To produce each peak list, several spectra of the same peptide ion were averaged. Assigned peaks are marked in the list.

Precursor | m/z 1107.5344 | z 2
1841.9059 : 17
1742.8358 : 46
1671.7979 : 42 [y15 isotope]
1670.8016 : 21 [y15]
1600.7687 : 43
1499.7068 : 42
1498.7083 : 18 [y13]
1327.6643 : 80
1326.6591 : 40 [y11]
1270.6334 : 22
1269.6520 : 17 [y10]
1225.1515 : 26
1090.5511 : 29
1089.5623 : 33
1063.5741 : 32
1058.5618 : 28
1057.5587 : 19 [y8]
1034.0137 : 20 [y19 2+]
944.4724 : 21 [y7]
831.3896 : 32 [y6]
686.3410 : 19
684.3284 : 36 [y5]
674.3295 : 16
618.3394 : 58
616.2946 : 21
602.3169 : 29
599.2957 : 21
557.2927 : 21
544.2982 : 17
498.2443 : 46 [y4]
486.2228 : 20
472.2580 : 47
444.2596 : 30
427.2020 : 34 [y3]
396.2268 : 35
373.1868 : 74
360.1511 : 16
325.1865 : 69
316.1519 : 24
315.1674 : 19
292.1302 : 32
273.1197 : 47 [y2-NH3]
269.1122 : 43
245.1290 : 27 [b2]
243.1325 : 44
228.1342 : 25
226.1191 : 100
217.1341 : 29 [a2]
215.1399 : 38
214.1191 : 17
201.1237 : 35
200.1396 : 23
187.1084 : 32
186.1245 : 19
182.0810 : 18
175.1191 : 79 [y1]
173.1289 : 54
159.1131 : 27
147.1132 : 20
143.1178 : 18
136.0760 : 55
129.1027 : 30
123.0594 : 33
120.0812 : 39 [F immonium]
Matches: {"FPQ[Deamidated]VAATGDGPDIIFWAHDR": "very high"}
Cleavages seen: 13 of 19
Source protein: Maltose/maltodextrin-binding periplasmic protein (malE, P0AEX9)
Position in protein: 73-92

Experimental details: Source organism: Escherichia coli. Fragmentation: HCD.